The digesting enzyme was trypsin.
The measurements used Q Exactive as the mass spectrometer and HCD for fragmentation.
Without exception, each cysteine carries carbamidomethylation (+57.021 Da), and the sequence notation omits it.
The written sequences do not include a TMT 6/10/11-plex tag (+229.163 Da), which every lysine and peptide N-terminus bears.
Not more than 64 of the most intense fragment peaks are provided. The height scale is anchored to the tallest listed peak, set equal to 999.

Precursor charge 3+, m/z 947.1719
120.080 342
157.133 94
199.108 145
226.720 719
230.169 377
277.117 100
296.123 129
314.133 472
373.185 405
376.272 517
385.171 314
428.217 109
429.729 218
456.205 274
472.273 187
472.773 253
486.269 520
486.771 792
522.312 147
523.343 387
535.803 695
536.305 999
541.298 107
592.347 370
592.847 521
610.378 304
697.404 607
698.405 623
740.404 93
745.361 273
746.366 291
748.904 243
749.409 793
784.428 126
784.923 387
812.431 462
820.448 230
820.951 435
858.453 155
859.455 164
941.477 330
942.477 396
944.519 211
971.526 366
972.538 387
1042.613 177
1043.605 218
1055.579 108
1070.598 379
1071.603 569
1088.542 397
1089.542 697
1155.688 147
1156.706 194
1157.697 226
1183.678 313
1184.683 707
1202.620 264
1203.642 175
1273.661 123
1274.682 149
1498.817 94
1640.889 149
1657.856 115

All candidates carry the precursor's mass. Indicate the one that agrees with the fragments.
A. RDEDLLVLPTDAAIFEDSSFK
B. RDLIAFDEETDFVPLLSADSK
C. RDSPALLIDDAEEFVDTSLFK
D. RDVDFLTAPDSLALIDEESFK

Best fit: A
Looking at matched b and y ions, we get 19 for A, 1 for B, 2 for C and 4 for D.

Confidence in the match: very strong, 99%
Peak identities:
376.272: y1
523.343: y2
610.378: y3
697.404: y4
812.431: y5
941.477: y6
1088.542: y7
745.361: b4
373.185: b4++
858.453: b5
429.729: b5++
971.526: b6
486.269: b6++
1070.598: b7
535.803: b7++
1183.678: b8
592.347: b8++
748.904: b11++
784.428: b12++
740.404: b11-NH3++
1042.613: a7
1155.688: a8
296.123: int PTD-H2O
314.133: int PTD
385.171: int PTDA
456.205: int PTDAA
120.080: F immonium
230.169: cleaved tag
592.847: b8++ iso1
859.455: b5 iso1
972.538: b6 iso1
1043.605: a7 iso1
1156.706: a8 iso1
1157.697: a8 iso2